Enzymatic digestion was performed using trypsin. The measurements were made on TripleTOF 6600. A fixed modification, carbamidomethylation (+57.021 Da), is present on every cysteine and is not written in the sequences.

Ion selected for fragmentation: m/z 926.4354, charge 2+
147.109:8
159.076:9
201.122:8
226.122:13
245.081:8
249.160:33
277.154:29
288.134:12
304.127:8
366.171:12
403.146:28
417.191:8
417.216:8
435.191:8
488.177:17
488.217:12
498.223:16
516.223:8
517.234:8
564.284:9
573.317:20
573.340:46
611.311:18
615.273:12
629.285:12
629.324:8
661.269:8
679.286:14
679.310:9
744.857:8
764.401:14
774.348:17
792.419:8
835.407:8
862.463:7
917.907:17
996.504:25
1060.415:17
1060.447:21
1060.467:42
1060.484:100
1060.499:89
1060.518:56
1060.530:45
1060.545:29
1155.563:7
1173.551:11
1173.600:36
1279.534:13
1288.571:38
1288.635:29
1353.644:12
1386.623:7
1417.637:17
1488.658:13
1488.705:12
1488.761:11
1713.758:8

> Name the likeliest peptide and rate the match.
1) IYSAEDLPQM(ox)DPDTLK (confidence 99%)

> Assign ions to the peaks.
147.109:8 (y1)
159.076:9 (unassigned)
201.122:8 (unassigned)
226.122:13 (unassigned)
245.081:8 (unassigned)
249.160:33 (a2)
277.154:29 (b2)
288.134:12 (unassigned)
304.127:8 (unassigned)
366.171:12 (unassigned)
403.146:28 (internal SAED)
417.191:8 (unassigned)
417.216:8 (b4-H2O)
435.191:8 (unassigned)
488.177:17 (internal PQM(ox)D)
488.217:12 (unassigned)
498.223:16 (unassigned)
516.223:8 (unassigned)
517.234:8 (unassigned)
564.284:9 (b5)
573.317:20 (y5)
573.340:46 (unassigned)
611.311:18 (unassigned)
615.273:12 (unassigned)
629.285:12 (unassigned)
629.324:8 (unassigned)
661.269:8 (b6-H2O)
679.286:14 (b6)
679.310:9 (unassigned)
744.857:8 (y13^2)
764.401:14 (unassigned)
774.348:17 (b7-H2O)
792.419:8 (unassigned)
835.407:8 (y7)
862.463:7 (unassigned)
917.907:17 (p-NH3^2)
996.504:25 (y9-CH4SO)
1060.415:17 (unassigned)
1060.447:21 (unassigned)
1060.467:42 (unassigned)
1060.484:100 (unassigned)
1060.499:89 (y9)
1060.518:56 (unassigned)
1060.530:45 (unassigned)
1060.545:29 (unassigned)
1155.563:7 (y10-H2O)
1173.551:11 (unassigned)
1173.600:36 (y10)
1279.534:13 (b11)
1288.571:38 (unassigned)
1288.635:29 (y11)
1353.644:12 (y12-CH4SO)
1386.623:7 (unassigned)
1417.637:17 (y12)
1488.658:13 (unassigned)
1488.705:12 (y13)
1488.761:11 (unassigned)
1713.758:8 (unassigned)

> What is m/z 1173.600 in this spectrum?
The ion y10 accounts for m/z 1173.600: the last 10 residues (LPQMDPDTLK), charge 1+.

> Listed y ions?
y1, y5, y7, y9, y10, y11, y12 and y13.

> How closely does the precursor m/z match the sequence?
Computed m/z 926.4377, giving -2.5 ppm error.

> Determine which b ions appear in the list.
b2, b5, b6 and b11.